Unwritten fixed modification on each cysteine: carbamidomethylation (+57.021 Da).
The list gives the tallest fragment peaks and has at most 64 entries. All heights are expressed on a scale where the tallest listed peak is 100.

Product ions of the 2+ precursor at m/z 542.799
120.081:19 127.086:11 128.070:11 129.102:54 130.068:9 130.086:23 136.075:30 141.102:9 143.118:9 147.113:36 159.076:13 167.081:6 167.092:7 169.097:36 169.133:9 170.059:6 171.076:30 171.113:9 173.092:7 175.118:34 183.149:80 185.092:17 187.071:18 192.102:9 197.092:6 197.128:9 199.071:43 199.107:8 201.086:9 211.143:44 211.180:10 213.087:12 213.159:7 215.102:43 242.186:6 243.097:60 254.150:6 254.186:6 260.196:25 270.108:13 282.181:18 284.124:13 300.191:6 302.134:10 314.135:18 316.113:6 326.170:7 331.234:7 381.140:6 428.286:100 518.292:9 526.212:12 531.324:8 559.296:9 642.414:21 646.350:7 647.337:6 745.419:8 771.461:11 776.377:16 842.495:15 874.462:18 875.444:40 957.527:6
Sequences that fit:
* [+26.0157]-TDAETLPALK - good
PTMs: an acetaldehyde adduct on the N-terminus
Matched intensity: 42%
Cleavages seen: 8 of 9
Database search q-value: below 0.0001
Protein match: Bifunctional 3'-phosphoadenosine 5'-phosphosulfate synthase 1 (PAPSS1, O43252)
Location: 249-258
Measured neutral mass: 1083.583 Da
Explained peaks:
128.070,b1+
129.102,y1-H2O+
130.086,y1-NH3+
147.113,y1+
215.102,a2+
242.186,y2-H2O+
243.097,b2+
260.196,y2+
282.181,int(LPA)
284.124,int(AET-H2O)
302.134,int(AET)
314.135,b3+
316.113,int(DAE)
331.234,y3+
428.286,y4+
526.212,b5-H2O+
642.414,y6+
771.461,y7+
842.495,y8+
957.527,y9+

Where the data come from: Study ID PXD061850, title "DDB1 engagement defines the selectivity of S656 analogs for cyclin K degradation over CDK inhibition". The origin of the sample is Homo sapiens. Sample conditions: strain: OCI-AML5; material: cells. Proteolytic enzyme: trypsin. Fragmentation by HCD; spectra measured on Q Exactive HF.